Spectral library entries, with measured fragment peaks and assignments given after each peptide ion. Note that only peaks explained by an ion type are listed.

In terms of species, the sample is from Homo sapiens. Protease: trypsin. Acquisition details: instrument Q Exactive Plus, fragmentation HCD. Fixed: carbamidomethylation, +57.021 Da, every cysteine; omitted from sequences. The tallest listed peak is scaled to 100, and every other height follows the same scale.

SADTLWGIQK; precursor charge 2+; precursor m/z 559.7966
101.071 8 imm Q
129.102 63 y1-H2O
130.086 29 y1-NH3
131.082 100 a2
147.112 33 y1
159.076 55 b2
159.092 18 imm W
189.087 19 DT-CO internal
199.071 15 DT-H2O internal
217.082 31 DT internal
257.160 21 y2-H2O
258.145 22 y2-NH3
274.103 17 b3
275.172 21 y2
357.140 17 b4-H2O
357.193 16 LWG internal
445.275 37 y4
631.362 43 y5
845.478 8 y7
960.508 9 y8
Match probability: 99%

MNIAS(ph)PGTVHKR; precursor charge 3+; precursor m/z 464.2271
104.053 100 imm M
175.119 41 y1
200.139 38 NI-CO internal
228.133 8 NI internal
229.063 19 b2-NH3
246.091 50 b2
397.735 45 y7²⁺
432.245 46 y8-H3PO4²⁺
440.270 30 y3
467.764 67 y9-H3PO4²⁺
539.340 16 y4
581.327 10 y11-H3PO4²⁺
640.383 17 y5
697.405 23 y6
794.457 26 y7
934.520 17 y9-H3PO4
Match probability: 99%

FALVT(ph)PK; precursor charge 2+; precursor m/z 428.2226
120.081 100 imm F
129.102 5 y1-H2O
147.113 3 y1
191.118 25 a2
219.113 10 b2
226.155 5 y2-H2O
244.165 20 y2
327.202 10 y3-H3PO4
394.173 2 LVT(ph) internal
425.181 2 y3
426.271 10 y4-H3PO4
524.247 3 y4
539.356 10 y5-H3PO4
610.392 11 y6-H3PO4
637.332 8 y5
708.368 5 y6
Match probability: 99%